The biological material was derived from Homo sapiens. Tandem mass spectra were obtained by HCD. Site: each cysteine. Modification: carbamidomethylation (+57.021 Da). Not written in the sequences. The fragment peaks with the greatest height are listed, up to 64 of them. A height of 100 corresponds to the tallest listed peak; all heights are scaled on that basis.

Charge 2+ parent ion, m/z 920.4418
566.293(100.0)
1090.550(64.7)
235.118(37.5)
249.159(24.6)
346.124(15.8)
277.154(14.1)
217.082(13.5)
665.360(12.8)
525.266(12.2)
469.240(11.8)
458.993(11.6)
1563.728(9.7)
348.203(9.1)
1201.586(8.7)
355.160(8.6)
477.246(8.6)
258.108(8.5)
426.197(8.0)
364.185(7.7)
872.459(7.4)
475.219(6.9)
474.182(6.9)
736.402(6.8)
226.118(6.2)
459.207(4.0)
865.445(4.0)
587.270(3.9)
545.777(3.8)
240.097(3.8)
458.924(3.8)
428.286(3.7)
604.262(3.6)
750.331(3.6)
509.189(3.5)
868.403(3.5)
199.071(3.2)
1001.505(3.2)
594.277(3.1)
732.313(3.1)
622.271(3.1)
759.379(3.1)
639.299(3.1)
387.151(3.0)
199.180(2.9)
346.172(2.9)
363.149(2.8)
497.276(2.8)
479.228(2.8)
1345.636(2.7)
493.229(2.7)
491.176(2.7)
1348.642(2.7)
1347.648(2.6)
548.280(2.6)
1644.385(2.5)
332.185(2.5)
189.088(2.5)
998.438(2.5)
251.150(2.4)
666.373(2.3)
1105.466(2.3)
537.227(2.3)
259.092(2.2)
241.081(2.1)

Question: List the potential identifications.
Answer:
1. LYSEEQPQEAVPHLEA | 0.99

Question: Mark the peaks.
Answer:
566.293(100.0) [y5]
1090.550(64.7) [y10]
235.118(37.5) [internal-PH]
249.159(24.6) [a2]
346.124(15.8) [internal-SEE]
277.154(14.1) [b2]
217.082(13.5) [internal-SE]
665.360(12.8) [y6]
525.266(12.2) [internal-PQEAV]
469.240(11.8) [y4]
458.993(11.6) [unknown]
1563.728(9.7) [y14]
348.203(9.1) [internal-PHL]
1201.586(8.7) [y11-NH3]
355.160(8.6) [internal-EQP]
477.246(8.6) [internal-PHLE]
258.108(8.5) [internal-EQ]
426.197(8.0) [internal-PQEA]
364.185(7.7) [b3]
872.459(7.4) [unknown]
475.219(6.9) [b4-H2O]
474.182(6.9) [internal-SEEQ]
736.402(6.8) [y7]
226.118(6.2) [internal-QP]
459.207(4.0) [unknown]
865.445(4.0) [y8]
587.270(3.9) [unknown]
545.777(3.8) [y10++]
240.097(3.8) [internal-EQ-H2O]
458.924(3.8) [unknown]
428.286(3.7) [unknown]
604.262(3.6) [b5-H2O]
750.331(3.6) [b6]
509.189(3.5) [internal-YSEE]
868.403(3.5) [unknown]
199.071(3.2) [internal-SE-H2O]
1001.505(3.2) [unknown]
594.277(3.1) [a5]
732.313(3.1) [b6-H2O]
622.271(3.1) [b5]
759.379(3.1) [unknown]
639.299(3.1) [unknown]
387.151(3.0) [internal-EEQ]
199.180(2.9) [unknown]
346.172(2.9) [b3-H2O]
363.149(2.8) [unknown]
497.276(2.8) [unknown]
479.228(2.8) [unknown]
1345.636(2.7) [unknown]
493.229(2.7) [b4]
491.176(2.7) [unknown]
1348.642(2.7) [y12 13C]
1347.648(2.6) [y12]
548.280(2.6) [y5-H2O]
1644.385(2.5) [unknown]
332.185(2.5) [y3]
189.088(2.5) [internal-SE-CO]
998.438(2.5) [unknown]
251.150(2.4) [internal-HL]
666.373(2.3) [unknown]
1105.466(2.3) [unknown]
537.227(2.3) [unknown]
259.092(2.2) [internal-EE]
241.081(2.1) [internal-EE-H2O]

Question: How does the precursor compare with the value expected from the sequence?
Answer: That is an error of +0.2 ppm, since the calculated m/z is 920.4416.

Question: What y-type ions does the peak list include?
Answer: y3, y4, y5, y6, y7, y8, y10, y12 and y14.

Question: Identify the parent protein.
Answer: Prolyl 3-hydroxylase 1 (P3H1, Q32P28), residues 215 to 230.

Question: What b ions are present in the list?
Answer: b2, b3, b4, b5 and b6.